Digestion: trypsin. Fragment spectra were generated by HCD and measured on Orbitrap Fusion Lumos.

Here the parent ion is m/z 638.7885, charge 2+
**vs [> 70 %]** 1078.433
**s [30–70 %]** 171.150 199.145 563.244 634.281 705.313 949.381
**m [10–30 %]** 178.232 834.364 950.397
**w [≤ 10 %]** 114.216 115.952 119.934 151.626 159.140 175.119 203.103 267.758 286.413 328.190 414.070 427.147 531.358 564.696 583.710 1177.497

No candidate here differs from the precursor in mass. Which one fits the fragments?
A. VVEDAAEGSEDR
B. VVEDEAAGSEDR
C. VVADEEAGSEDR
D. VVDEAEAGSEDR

Option B: VVEDEAAGSEDR. b and y ion matches: 8 for A, 10 for B, 6 for C and 7 for D.

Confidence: 99%
Fragment assignments: 1078.433 y10; 171.150 a2; 949.381 y9; 634.281 y6; 563.244 y5; 705.313 y7; 199.145 b2; 834.364 y8; 1177.497 y11; 175.119 y1; 328.190 b3